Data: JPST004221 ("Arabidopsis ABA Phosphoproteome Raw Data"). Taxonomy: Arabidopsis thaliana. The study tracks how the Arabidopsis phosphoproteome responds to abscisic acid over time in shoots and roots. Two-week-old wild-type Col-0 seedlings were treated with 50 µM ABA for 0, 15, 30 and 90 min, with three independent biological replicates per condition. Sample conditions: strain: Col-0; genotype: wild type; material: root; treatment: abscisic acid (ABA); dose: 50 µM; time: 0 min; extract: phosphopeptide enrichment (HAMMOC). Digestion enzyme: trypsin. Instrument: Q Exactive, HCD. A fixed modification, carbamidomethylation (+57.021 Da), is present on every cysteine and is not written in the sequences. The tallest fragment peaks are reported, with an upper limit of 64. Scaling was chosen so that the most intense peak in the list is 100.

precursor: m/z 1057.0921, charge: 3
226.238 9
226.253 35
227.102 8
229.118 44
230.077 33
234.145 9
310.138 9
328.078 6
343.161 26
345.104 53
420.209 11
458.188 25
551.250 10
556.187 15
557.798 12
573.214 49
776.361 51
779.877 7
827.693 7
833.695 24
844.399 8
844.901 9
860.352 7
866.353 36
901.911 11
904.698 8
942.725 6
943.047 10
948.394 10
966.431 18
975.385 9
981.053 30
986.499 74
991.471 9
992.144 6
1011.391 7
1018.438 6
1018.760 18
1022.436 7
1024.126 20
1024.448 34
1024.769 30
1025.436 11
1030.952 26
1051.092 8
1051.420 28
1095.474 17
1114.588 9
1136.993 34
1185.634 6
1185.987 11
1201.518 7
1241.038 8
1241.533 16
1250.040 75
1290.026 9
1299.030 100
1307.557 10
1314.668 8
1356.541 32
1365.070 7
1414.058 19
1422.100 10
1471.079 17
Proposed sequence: DINDDPET[Phospho]EEEDEEDEAKPLPQMGESK
How sure: confident, 99%
Also possible: none found
PTMs: phosphorylation on T8 | Formula: C125H194N31O61PS | Calculated monoisotopic mass: 3168.2490 Da | Mass error: +1.7 ppm | Share of listed intensity explained: 74% | Bonds covered: 19 of 26 | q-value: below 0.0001 | Neutral mass: 3168.254 Da | Stretches of unproven order: D1-I2, P6-E7, E14-D15, P19-L20, P21-Q22, G24-E25, S26-K27
Interpreted peaks:
226.238 9 unknown
226.253 35 unknown
227.102 8 int(PE)
229.118 44 b2
230.077 33 int(ND)
234.145 9 y2
310.138 9 unknown
328.078 6 unknown
343.161 26 b3
345.104 53 int(NDD)
420.209 11 y4
458.188 25 b4
551.250 10 y5
556.187 15 b5-NH3
557.798 12 y10^2
573.214 49 b5
776.361 51 y7
779.877 7 y14^2
827.693 7 unknown
833.695 24 unknown
844.399 8 y15^2
844.901 9 y15^2 M+1
860.352 7 unknown
866.353 36 unknown
901.911 11 y16^2
904.698 8 unknown
942.725 6 unknown
943.047 10 unknown
948.394 10 unknown
966.431 18 y17^2
975.385 9 unknown
981.053 30 y25^3
986.499 74 y9
991.471 9 unknown
992.144 6 unknown
1011.391 7 b9-H3PO4
1018.438 6 unknown
1018.760 18 unknown
1022.436 7 y18-NH3^2
1024.126 20 unknown
1024.448 34 unknown
1024.769 30 unknown
1025.436 11 unknown
1030.952 26 y18^2
1051.092 8 precursor-H2O^3
1051.420 28 precursor-NH3^3
1095.474 17 y19^2
1114.588 9 y10
1136.993 34 y20-H3PO4^2
1185.634 6 y11
1185.987 11 y20^2
1201.518 7 y21-H3PO4^2
1241.038 8 unknown
1241.533 16 unknown
1250.040 75 y22-H3PO4^2
1290.026 9 y22-H2O^2
1299.030 100 y22^2
1307.557 10 y23-H3PO4^2
1314.668 8 y12
1356.541 32 y23^2
1365.070 7 y24-H3PO4^2
1414.058 19 y24^2
1422.100 10 y25-H3PO4^2
1471.079 17 y25^2